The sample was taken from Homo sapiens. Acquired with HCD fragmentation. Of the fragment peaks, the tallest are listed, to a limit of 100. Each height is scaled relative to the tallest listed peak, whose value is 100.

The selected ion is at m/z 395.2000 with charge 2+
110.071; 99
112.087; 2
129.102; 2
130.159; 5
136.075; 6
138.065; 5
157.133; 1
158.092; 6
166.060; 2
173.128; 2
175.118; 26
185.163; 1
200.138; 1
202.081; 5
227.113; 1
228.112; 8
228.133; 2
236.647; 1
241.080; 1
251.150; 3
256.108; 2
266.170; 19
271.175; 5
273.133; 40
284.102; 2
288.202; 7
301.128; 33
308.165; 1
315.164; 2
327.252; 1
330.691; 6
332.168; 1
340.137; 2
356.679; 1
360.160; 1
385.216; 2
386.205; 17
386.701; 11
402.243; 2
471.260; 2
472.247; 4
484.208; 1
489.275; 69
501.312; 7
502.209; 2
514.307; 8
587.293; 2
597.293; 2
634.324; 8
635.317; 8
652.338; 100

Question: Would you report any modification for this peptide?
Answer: No modification to report.

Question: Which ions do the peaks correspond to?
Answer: 175.118 is y(1)+ +R, 288.202 is y(2)+ +I, 402.243 is y(3)+ +N, 489.275 is y(4)+ +S, 652.338 is y(5)+ +Y, 301.128 is b(2)+ +HY, 158.092 is y(1)-NH3+, 271.175 is y(2)-NH3+, 385.216 is y(3)-NH3+, 472.247 is y(4)-NH3+, 634.324 is y(5)-H2O+, 635.317 is y(5)-NH3+, 273.133 is a(2)+, 360.160 is a(3)+, 200.138 is internal NI-CO, 202.081 is internal SN, 228.133 is internal NI, 315.164 is internal SNI, 110.071 is imm H, 112.087 is imm R-NH3, 136.075 is imm Y

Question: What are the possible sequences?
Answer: HYSNIR (0.99)

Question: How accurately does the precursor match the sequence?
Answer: Taking 395.2037 as the calculated m/z, the error equals -9.5 ppm.

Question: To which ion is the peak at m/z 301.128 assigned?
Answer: m/z 301.128: b(2)+, the first 2 residues (HY), charge 1+.